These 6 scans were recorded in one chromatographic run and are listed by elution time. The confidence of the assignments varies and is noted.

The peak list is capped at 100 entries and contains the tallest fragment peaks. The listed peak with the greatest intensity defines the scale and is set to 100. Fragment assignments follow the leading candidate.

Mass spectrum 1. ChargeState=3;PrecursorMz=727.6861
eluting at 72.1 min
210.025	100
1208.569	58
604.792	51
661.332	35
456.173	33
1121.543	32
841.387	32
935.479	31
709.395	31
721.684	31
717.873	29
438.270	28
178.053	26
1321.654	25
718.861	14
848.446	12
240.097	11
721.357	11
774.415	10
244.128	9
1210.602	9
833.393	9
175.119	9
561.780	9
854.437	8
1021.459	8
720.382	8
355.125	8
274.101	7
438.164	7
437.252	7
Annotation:
720.382 y7
848.446 y9
935.479 y10
1121.543 y12
1208.569 y13
604.792 y13 2+
1321.654 y14
661.332 y14 2+
717.873 y15 2+
774.415 y16 2+
854.437 y17 2+
240.097 b2-NH3
355.125 b3-NH3
456.173 b4-NH3
841.387 b7-H2O
721.357 precursor-H2O 3+
721.684 precursor-NH3 3+
274.101 internal-SGE
ID: QQDTC(+57.02)ILISGESGAGKTEASK selected as M+1 (prob. 85%); else another sequence or form (prob. 15%)
Backbone bonds with an ion: 9 of 20
Protein: Unconventional myosin ID (Myo31DF, Q23978)
Neutral mass: 2180.036 Da (M+1 peak)
Stretches of unproven order: Q1-T4, G10-E11, G13-A14, G15-K21

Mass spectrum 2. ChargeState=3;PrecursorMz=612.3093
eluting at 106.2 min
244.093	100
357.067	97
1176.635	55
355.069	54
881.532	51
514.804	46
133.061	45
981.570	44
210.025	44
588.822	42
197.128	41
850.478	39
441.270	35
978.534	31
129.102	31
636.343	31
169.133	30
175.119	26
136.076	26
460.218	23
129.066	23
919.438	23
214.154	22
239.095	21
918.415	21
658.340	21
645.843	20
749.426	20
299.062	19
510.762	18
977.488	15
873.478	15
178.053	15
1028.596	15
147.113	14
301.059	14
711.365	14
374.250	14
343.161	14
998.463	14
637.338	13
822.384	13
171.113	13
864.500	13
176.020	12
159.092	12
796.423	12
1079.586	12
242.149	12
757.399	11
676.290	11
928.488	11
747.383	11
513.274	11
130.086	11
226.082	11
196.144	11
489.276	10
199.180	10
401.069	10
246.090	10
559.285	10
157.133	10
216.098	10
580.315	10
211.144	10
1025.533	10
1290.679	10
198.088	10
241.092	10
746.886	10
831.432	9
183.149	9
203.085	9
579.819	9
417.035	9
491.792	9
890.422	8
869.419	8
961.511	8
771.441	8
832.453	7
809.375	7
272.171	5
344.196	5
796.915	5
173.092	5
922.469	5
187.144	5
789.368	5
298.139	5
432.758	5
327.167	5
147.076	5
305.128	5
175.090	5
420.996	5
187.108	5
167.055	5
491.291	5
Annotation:
175.119 y1
374.250 y3
489.276 y4
636.343 y5
749.426 y6
850.478 y7
978.534 y8
1079.586 y9
1176.635 y10
588.822 y10 2+
1290.679 y11
645.843 y11 2+
711.365 y12 2+
746.886 y13 2+
796.423 y14 2+
244.093 b2
343.161 b3
961.511 y8-NH3
579.819 y10-H2O 2+
226.082 b2-H2O
822.384 b15-NH3 2+
216.098 a2
327.167 internal-PTQ
580.315 y10-H2O 2+ 13C
747.383 y13 2+ 13C
ID: N(+0.98)QVAMNPTQTIFDAKR (prob. 85%); else NQ(+0.98)VAMNPTQTIFDAKR (prob. 10%)
The peaks do not settle the modification site.
Backbone bonds with an ion: 13 of 15
Protein: Heat shock 70 kDa protein cognate 4 (Hsc70-4, P11147)
Neutral mass: 1833.906 Da
Stretches of unproven order: N1-Q2, A14-K15

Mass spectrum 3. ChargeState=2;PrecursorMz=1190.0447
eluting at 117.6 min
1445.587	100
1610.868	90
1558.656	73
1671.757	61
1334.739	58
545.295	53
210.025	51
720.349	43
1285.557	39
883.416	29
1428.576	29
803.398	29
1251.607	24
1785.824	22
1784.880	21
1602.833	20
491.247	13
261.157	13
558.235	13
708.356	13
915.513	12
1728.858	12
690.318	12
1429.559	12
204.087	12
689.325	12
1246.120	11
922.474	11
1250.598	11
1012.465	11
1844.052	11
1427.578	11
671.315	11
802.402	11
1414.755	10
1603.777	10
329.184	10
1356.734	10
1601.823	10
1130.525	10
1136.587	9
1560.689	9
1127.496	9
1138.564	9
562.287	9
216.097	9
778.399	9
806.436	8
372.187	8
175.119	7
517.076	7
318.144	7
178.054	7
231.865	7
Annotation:
261.157 y2
491.247 y4
562.287 y5
720.349 y7
883.416 y8
1012.465 y9
1127.496 y10
1285.557 y12
1445.587 y13
1558.656 y14
1671.757 y15
216.097 b3
1251.607 b12
372.187 y3-H2O
1427.578 y13-H2O
1428.576 y13-NH3
689.325 b7-H2O
690.318 b7-NH3
802.402 b8-H2O
803.398 b8-NH3
329.184 internal-NTL
ID: SAGYNTLLIC(+57.02)GTDEYGTATENK selected as M+1 (prob. 99%)
Backbone bonds with an ion: 12 of 21
Protein: Methionine--tRNA ligase, cytoplasmic (MetRS, A1ZBE9)
Neutral mass: 2378.075 Da (M+1 peak)
Stretches of unproven order: S1-G3, Y4-L7, G11-T12, G16-T17, T19-E20, N21-K22

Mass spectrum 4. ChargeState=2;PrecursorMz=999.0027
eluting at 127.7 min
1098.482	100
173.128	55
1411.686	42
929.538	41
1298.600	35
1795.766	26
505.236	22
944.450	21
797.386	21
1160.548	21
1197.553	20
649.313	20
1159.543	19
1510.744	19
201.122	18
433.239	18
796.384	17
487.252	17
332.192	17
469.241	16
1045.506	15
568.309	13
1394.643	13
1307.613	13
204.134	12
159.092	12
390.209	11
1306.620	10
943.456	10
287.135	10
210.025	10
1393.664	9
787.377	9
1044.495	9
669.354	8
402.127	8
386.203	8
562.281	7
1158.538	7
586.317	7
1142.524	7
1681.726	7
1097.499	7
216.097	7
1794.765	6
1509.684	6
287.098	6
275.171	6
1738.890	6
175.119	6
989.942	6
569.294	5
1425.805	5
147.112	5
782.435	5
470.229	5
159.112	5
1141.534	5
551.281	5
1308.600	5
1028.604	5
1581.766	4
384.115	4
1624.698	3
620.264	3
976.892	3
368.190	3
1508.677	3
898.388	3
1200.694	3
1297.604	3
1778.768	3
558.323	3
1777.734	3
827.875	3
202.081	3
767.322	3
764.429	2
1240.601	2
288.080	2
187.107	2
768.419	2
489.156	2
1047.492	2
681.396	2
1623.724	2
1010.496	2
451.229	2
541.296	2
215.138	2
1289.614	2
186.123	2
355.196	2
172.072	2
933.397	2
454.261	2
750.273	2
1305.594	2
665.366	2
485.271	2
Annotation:
175.119 y1
390.209 y3
505.236 y4
620.264 y5
767.322 y6
1098.482 y9
1197.553 y10
1298.600 y11
1411.686 y12
1510.744 y13
1581.766 y14
201.122 b2
487.252 b5
586.317 b6
1393.664 y12-H2O
1394.643 y12-NH3
469.241 b5-H2O
470.229 b5-NH3
568.309 b6-H2O
569.294 b6-NH3
681.396 b7-H2O
782.435 b8-H2O
173.128 a2
558.323 a6
215.138 internal-IT
216.097 internal-TN
287.135 internal-TNA
386.203 internal-VTNA
ID: TVTNAVITVPAYFN(+0.98)DSQR (prob. 99%)
Backbone bonds with an ion: 12 of 17
Protein: Heat shock 70 kDa protein cognate 4 (Hsc70-4, P11147)
Neutral mass: 1995.991 Da
Stretches of unproven order: T1-V2, T3-N4, P10-Y12, S16-Q17

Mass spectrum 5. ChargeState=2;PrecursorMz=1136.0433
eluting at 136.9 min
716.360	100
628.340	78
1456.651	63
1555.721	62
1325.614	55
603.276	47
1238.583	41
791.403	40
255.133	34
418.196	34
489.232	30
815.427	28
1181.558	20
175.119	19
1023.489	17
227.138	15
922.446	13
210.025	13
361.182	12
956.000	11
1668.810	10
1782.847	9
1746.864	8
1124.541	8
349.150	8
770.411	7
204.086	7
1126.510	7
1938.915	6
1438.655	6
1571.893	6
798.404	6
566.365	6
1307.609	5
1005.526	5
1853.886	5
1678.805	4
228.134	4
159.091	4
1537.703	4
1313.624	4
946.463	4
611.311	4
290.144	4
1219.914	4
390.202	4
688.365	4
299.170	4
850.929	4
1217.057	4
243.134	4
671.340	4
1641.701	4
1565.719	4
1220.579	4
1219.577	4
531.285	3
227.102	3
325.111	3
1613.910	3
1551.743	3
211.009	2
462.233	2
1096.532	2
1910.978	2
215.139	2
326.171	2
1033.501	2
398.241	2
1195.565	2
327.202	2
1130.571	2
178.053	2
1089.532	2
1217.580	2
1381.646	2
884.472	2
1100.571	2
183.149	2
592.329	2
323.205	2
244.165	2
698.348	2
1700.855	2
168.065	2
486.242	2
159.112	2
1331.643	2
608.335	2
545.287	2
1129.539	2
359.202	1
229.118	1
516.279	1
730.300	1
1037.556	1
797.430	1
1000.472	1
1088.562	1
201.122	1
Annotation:
175.119 y1
290.144 y2
361.182 y3
531.285 y5
628.340 y6
791.403 y7
922.446 y8
1023.489 y9
1124.541 y10
1181.558 y11
1238.583 y12
1325.614 y13
1456.651 y14
1555.721 y15
1668.810 y16
1782.847 y17
1853.886 y18
255.133 b2
418.196 b3
489.232 b4
603.276 b5
716.360 b6
815.427 b7
946.463 b8
1033.501 b9
611.311 y6-NH3
1220.579 y12-H2O
1307.609 y13-H2O
1537.703 y15-H2O
1000.472 y19-NH3 2+
698.348 b6-H2O
798.404 b7-NH3
1129.539 b11-H2O
227.138 a2
390.202 a3
688.365 a6
228.134 internal-NI
299.170 internal-ANI
327.202 internal-NIV
349.150 internal-YAN
398.241 internal-ANIV
462.233 internal-LYAN
ID: (+26.02)-DLYANIVMSGGTTMYPGIADR (prob. 85%); else another sequence or form (prob. 15%)
Backbone bonds with an ion: 18 of 20
Neutral mass: 2270.072 Da
Stretches of unproven order: D1-L2, G17-I18

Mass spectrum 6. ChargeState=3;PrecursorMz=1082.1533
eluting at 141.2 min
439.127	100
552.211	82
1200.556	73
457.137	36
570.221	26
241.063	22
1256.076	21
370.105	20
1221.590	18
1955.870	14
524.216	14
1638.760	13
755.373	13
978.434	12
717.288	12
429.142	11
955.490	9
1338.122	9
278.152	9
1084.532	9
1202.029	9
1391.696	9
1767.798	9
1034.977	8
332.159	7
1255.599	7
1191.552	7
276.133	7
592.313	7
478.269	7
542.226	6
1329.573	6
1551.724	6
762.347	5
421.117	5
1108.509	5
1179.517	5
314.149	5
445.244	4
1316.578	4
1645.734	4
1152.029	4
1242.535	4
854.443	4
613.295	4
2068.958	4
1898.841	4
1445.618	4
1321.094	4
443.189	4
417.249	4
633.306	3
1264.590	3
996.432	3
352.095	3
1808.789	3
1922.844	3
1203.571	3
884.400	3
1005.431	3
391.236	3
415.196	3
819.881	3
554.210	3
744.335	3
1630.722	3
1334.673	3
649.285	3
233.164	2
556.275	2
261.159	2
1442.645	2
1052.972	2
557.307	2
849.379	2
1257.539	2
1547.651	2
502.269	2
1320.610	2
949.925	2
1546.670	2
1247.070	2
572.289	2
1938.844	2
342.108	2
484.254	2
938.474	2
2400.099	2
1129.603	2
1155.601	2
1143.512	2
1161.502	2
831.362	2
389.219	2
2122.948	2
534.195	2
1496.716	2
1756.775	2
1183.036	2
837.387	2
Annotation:
278.152 y2
391.236 y3
478.269 y4
592.313 y5
755.373 y6
854.443 y7
955.490 y8
1084.532 y9
1221.590 y10
1334.673 y11
1391.696 y12
1551.724 y13
1638.760 y14
819.881 y14 2+
1767.798 y15
884.400 y15 2+
1898.841 y16
949.925 y16 2+
1955.870 y17
978.434 y17 2+
2068.958 y18
1034.977 y18 2+
1108.509 y19 2+
1152.029 y20 2+
2400.099 y21
1200.556 y21 2+
1264.590 y22 2+
1338.122 y23 2+
241.063 b2
370.105 b3
457.137 b4
570.221 b5
717.288 b6
1203.571 y10-H2O
1938.844 y17-NH3
1143.512 y20-NH3 2+
1191.552 y21-H2O 2+
1256.076 y22-NH3 2+
352.095 b3-H2O
439.127 b4-H2O
552.211 b5-H2O
1329.573 b12-NH3
342.108 a3
429.142 a4
542.226 a5
233.164 internal-LF-CO
261.159 internal-LF
276.133 internal-FQ
314.149 internal-PSF-H2O
332.159 internal-PSF
389.219 internal-LFQ
445.244 internal-PSFL
633.306 internal-PSFLGM
ID: C(+39.99)PESLFQPSFLGMESC(+57.02)GIHETVYNSIMK (prob. 75%); else another sequence or form (prob. 25%)
Neutral mass: 3243.438 Da

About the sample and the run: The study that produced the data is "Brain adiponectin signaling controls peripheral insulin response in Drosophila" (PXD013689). Sample: Drosophila melanogaster. The digesting enzyme was trypsin. The instrument in this experiment was Q Exactive.